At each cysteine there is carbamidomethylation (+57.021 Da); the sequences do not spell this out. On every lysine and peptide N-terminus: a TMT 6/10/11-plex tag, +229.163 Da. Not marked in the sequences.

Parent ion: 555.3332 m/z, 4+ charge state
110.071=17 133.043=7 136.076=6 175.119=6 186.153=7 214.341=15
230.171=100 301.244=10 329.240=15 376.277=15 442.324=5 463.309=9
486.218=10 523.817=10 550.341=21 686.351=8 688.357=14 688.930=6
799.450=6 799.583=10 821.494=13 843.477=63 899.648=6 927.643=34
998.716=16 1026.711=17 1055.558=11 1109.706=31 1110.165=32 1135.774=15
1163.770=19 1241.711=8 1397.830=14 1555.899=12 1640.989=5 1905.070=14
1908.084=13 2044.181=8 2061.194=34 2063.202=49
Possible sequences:
  VLKQVHPDTGISSK with a sodium ion in place of a proton (+21.982 Da) (unlocalised) - 0.90
Precursor neutral mass: 2217.304 Da
Ions assigned: 110.071 (immonium H) | 230.171 (whole tag) | 301.244 (a1) | 329.240 (b1) | 376.277 (y1) | 442.324 (b2) | 463.309 (y2) | 550.341 (y3) | 799.583 (b3) | 821.494 (y6) | 899.648 (a4) | 927.643 (b4) | 998.716 (a5) | 1026.711 (b5) | 1055.558 (y8) | 1135.774 (a6) | 1163.770 (b6) | 1397.830 (b8) | 1555.899 (b10)

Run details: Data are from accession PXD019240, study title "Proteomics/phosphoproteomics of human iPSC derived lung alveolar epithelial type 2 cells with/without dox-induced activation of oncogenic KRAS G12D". Source species: Homo sapiens. Sample conditions: strain: iPSC line with NKX2-1 GFP and SFTPC tdTomato reporters; material: iPSC-derived alveolar epithelial type 2 cells; genotype: doxycycline-inducible KRAS G12D in AAVS1; extract: whole proteome; tmt mix: doxycycline vs vehicle. Digestion of the proteins employed trypsin. Measured on Q Exactive HF-X. Note that fragments of known charge are reported as if singly charged.